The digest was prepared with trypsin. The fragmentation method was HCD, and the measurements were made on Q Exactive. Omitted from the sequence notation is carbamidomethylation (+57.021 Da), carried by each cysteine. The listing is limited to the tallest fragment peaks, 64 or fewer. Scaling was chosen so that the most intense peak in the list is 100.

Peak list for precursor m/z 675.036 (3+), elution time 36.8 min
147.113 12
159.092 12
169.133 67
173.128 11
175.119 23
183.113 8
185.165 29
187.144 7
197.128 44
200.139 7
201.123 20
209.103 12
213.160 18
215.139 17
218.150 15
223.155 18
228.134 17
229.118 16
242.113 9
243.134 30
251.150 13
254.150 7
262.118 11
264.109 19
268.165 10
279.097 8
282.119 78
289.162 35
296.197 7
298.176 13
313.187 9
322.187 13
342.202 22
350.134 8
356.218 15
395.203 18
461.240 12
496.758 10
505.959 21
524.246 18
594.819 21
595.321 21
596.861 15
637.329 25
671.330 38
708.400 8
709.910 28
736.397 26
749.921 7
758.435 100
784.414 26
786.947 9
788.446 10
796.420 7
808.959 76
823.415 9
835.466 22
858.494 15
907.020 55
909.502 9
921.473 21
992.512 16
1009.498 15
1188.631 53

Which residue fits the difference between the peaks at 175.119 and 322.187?
The match is phenylalanine (F): gap 147.068, residue mass 147.068.

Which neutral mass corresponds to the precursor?
Subtract 1.00728 from the m/z and multiply the result by 3: 2022.086 Da.

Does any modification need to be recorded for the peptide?
No, there is none to report.

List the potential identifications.
SGHIELVVPVAHIWYFR [0.99]

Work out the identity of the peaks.
175.119: y1; 322.187: y2; 671.330: y4; 784.414: y5; 921.473: y6; 461.240: y6^2; 992.512: y7; 496.758: y7^2; 1188.631: y9; 594.819: y9^2; 282.119: b3; 395.203: b4; 524.246: b5; 637.329: b6; 736.397: b7; 835.466: b8; 264.109: b3-H2O; 708.400: a7; 268.165: PVA internal; 296.197: VVP internal; 342.202: ELV internal; 356.218: IEL internal; 159.092: W immonium; 595.321: y9^2 iso1

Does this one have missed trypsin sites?
Count: 0.

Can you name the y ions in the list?
y1, y2, y4, y5, y6, y7 and y9.

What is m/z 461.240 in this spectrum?
The ion y6^2 accounts for m/z 461.240: the last 6 residues (HIWYFR), charge 2+.

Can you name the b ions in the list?
b3, b4, b5, b6, b7 and b8.